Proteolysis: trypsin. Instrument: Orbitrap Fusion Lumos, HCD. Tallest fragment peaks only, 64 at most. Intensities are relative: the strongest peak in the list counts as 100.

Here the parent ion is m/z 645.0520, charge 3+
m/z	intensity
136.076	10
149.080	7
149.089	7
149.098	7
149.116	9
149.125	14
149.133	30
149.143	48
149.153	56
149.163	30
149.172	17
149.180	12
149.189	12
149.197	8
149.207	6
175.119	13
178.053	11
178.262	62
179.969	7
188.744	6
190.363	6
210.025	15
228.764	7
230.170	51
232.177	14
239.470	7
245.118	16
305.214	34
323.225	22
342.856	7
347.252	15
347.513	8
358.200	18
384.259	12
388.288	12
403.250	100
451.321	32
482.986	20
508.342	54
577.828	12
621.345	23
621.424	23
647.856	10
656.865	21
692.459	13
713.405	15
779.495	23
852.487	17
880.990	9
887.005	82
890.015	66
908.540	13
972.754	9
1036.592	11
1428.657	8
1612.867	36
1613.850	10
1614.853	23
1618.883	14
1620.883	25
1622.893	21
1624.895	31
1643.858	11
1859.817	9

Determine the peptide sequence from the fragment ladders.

The precursor ion at m/z 645.0520 carries charge 3+, so its neutral mass is 1932.134 Da.

y ladder as read from the C-terminus, with water plus a proton (19.018) as the base:
y1 451.321: +432.303 = K(+304.21)
y2 508.342: +57.021 = G
y3 621.424: +113.082 = L/I
y4 692.459: +71.035 = A
y5 779.495: +87.036 = S
y6 908.540: +129.045 = E
y7 1036.592: +128.052 = Q
MH+ - last y ion: 896.55 = possibly C(+57.02) + K(+304.21), after taking off the terminal +304.21 (order not shown)

Putting the steps together: [gap 896.55]QESALGK[TMTpro]. This is not a full sequence. L = Leu or Ile.

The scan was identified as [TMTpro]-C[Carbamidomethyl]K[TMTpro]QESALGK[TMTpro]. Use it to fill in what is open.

896.55 Da is [TMTpro]-C[Carbamidomethyl]K[TMTpro], whose residues add up to 896.540.
Whole peptide: calculated 1932.128 Da, measured 1932.134.

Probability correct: 99%
Interpreted peaks:
- y2, 508.34
- whole tag, 305.21
- y1, 451.32
- y3, 621.42
- b5²⁺, 621.35
- y5, 779.50
- b6²⁺, 656.87
- b7²⁺, 713.41
- y6, 908.54
- y4, 692.46
- b4²⁺, 577.83
- y7, 1036.59
- b6-H2O²⁺, 647.86